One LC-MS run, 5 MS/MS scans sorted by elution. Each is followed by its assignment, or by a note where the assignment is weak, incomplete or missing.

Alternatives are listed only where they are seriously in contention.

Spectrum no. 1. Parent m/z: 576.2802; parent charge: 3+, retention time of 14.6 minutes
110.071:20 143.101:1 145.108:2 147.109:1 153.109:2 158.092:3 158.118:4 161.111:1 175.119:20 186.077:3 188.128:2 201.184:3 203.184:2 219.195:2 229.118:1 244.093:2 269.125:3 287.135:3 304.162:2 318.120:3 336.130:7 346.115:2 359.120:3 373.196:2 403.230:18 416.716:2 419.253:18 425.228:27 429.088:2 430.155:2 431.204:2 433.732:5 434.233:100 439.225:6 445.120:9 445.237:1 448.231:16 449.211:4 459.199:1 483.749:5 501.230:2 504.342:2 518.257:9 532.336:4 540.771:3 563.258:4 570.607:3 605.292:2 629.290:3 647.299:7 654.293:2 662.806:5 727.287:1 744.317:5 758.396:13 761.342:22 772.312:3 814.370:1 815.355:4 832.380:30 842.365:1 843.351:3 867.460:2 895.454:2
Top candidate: (+304.21)-NID(-18.01)EHANEDVER (weak, 55%); or (+304.21)-NIDE(-18.01)HANEDVER (very weak, 30%)
The fragments leave the site open.
Fragment ions (first sequence): [(110.071, "Imm-H"), (158.092, "y(1)-NH3"), (175.119, "y(1)"), (229.118, "int VE"), (244.093, "int NE"), (287.135, "y(2)-NH3"), (304.162, "y(2)"), (359.120, "int NED"), (403.230, "y(3)"), (419.253, "b(1)"), (430.155, "int ANED"), (439.225, "b(5)-H2O 2+"), (448.231, "b(5) 2+"), (483.749, "b(6) 2+"), (501.230, "y(4)-NH3"), (504.342, "a(2)"), (518.257, "y(4)"), (532.336, "b(2)"), (540.771, "b(7) 2+"), (570.607, "precursor-NH3 3+"), (605.292, "b(8) 2+"), (629.290, "y(5)-H2O"), (647.299, "y(5)"), (654.293, "b(9)-NH3 2+"), (662.806, "b(9) 2+"), (744.317, "y(6)-NH3"), (758.396, "b(4)"), (761.342, "y(6)"), (814.370, "y(7)-H2O"), (815.355, "y(7)-NH3"), (832.380, "y(7)"), (867.460, "a(5)"), (895.454, "b(5)")]

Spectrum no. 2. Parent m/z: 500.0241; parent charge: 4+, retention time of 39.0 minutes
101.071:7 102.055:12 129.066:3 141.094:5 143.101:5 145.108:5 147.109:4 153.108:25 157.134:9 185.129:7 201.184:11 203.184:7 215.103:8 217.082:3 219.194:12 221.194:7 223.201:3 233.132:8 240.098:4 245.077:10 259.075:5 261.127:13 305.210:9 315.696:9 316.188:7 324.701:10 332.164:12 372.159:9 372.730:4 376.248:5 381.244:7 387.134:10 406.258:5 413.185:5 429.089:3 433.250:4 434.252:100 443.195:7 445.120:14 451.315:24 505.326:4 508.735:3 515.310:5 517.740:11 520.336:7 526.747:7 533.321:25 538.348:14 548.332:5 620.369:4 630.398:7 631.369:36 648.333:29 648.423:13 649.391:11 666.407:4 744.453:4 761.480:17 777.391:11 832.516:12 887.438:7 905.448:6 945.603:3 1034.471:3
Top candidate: unassigned

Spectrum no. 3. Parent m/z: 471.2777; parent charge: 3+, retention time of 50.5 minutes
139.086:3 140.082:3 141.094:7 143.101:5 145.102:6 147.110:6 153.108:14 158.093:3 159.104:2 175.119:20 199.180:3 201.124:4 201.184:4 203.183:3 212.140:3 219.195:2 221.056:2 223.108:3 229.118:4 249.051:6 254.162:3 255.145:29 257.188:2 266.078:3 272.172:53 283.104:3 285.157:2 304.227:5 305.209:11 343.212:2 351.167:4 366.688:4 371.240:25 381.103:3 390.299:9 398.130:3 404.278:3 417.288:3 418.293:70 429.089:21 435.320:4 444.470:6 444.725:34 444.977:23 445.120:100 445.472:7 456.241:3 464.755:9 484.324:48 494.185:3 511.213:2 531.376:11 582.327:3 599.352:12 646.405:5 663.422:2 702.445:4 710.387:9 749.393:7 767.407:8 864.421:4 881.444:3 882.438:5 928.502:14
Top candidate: (+304.21)-LLD(-18.01)GQDLVPR (moderate, 70%)
Fragment ions: [(158.093, "y(1)-NH3"), (175.119, "y(1)"), (201.124, "int DL-CO"), (229.118, "int DL"), (254.162, "y(2)-H2O"), (255.145, "y(2)-NH3"), (272.172, "y(2)"), (283.104, "int D(-18.01)GQ"), (305.209, "tag ion"), (371.240, "y(3)"), (390.299, "a(1)"), (398.130, "int D(-18.01)GQD"), (418.293, "b(1)"), (456.241, "int QDLV"), (484.324, "y(4)"), (531.376, "b(2)"), (582.327, "y(5)-NH3"), (599.352, "y(5)"), (710.387, "y(6)-NH3"), (767.407, "y(7)-NH3"), (864.421, "y(8)-NH3"), (881.444, "y(8)"), (928.502, "b(6)")]

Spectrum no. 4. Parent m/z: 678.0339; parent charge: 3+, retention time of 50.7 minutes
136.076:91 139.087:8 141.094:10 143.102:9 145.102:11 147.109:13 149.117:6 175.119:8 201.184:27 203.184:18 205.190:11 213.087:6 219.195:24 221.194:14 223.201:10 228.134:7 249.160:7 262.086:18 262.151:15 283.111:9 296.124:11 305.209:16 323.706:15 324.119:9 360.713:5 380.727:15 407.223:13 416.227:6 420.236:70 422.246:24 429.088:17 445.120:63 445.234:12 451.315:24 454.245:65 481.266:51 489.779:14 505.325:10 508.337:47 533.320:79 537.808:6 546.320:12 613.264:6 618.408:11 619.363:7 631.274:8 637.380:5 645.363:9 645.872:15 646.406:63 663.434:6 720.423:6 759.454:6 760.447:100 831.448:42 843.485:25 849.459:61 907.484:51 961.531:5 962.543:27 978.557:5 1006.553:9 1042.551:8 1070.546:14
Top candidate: (+304.21)-DLLNM(+15.99)YIET(-18.01)EGK(+304.21) (moderate, 80%)
Fragment ions: [(136.076, "Imm-Y"), (213.087, "int ET(-18.01)"), (228.134, "int LN"), (262.086, "int NM(+15.99)"), (305.209, "tag ion"), (360.713, "y(4) 2+"), (416.227, "y(5)-H2O 2+"), (420.236, "b(1)"), (451.315, "y(1)"), (505.325, "a(2)"), (508.337, "y(2)"), (533.320, "b(2)"), (618.408, "a(3)"), (619.363, "y(3)-H2O"), (637.380, "y(3)"), (646.406, "b(3)"), (720.423, "y(4)"), (760.447, "b(4)"), (831.448, "y(5)-H2O"), (843.485, "b(5)-CH4SO"), (849.459, "y(5)"), (907.484, "b(5)"), (962.543, "y(6)"), (1006.553, "b(6)-CH4SO"), (1042.551, "a(6)"), (1070.546, "b(6)")]

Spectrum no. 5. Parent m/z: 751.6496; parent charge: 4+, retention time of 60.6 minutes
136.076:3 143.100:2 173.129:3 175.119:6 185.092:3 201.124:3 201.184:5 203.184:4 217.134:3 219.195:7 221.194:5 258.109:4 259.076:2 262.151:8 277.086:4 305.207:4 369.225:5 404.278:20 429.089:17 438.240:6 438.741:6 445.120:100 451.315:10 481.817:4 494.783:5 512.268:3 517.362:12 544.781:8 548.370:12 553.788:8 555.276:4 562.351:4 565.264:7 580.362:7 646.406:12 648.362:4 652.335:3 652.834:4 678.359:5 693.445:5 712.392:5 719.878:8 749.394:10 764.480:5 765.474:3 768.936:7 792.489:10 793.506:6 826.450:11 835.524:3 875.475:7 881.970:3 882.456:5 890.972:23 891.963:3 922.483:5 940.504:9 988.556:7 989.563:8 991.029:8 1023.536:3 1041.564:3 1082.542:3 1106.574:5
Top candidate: (+304.21)-VLEM(+15.99)ETTVEDLQW(+31.99)DIEK(+304.21)LR (strong, 85%)
Fragment ions: [(175.119, "y(1)"), (305.207, "tag ion"), (404.278, "b(1)"), (481.817, "y(5) 2+"), (517.362, "b(2)"), (646.406, "b(3)"), (648.362, "y(7) 2+"), (712.392, "y(8) 2+"), (768.936, "y(9) 2+"), (826.450, "y(10) 2+"), (881.970, "y(11)-H2O 2+"), (882.456, "y(11)-NH3 2+"), (890.972, "y(11) 2+"), (922.483, "b(5)"), (940.504, "y(12) 2+"), (991.029, "y(13) 2+"), (1023.536, "b(6)"), (1106.574, "b(7)-H2O")]

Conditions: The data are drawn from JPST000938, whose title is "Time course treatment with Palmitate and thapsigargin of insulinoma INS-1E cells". Organism of origin: Rattus rattus. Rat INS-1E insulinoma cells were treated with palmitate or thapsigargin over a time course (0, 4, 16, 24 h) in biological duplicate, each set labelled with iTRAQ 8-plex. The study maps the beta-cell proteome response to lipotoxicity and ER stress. Recorded for this sample: material: INS-1E insulinoma cells; strain: INS-1E. The proteins underwent trypsin digestion. Instrument: LTQ Orbitrap Velos; fragmentation: HCD.